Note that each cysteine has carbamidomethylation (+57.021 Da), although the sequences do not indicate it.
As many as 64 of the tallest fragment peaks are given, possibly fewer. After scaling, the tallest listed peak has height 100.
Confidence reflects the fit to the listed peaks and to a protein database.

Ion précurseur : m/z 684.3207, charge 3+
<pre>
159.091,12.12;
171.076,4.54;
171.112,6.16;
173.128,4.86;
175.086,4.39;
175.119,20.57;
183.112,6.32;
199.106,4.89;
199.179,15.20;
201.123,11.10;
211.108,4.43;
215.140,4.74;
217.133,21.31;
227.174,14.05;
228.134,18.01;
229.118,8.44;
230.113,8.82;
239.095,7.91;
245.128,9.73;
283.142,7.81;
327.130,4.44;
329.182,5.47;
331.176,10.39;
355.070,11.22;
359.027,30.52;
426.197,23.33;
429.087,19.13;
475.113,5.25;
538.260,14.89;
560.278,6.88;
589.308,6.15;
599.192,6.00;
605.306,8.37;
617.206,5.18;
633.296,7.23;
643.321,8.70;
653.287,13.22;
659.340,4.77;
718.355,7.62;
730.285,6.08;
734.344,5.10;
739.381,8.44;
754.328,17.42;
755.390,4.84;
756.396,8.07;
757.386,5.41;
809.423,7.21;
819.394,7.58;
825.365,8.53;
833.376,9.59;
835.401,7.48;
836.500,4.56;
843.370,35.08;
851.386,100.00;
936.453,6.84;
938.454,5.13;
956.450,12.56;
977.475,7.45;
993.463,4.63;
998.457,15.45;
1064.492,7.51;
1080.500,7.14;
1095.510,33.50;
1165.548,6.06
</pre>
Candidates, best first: {"ILEGDAEDLPFPTDTFDR": "90%"}
Calculated mass: 2049.9531 Da | Precursor error: -6.3 ppm | Intensity explained: 54% | Bond coverage: 9 of 17 | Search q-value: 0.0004 | Order taken from the database: E3-D8, T15-D17
What each peak is: 171.112 (internal-PT-CO); 175.119 (y(1)); 199.106 (internal-PT); 199.179 (a(2)); 201.123 (internal-DL-CO); 217.133 (internal-PF-CO); 227.174 (b(2)); 229.118 (internal-DL); 245.128 (internal-PF); 426.197 (y(7)^2); 538.260 (y(4)); 653.287 (y(5)); 754.328 (y(6)); 825.365 (b(8)-H2O); 833.376 (y(7)-H2O); 843.370 (b(8)); 851.386 (y(7)); 956.450 (b(9)); 998.457 (y(8)); 1095.510 (y(9))

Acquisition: This sample is of Nicotiana benthamiana origin. The sample: material: leaf; treatment: biotin labelling; time: 2 h; extract: streptavidin enrichment of biotinylated proteins. Protease: trypsin. Fragmentation: HCD; instrument: Q Exactive.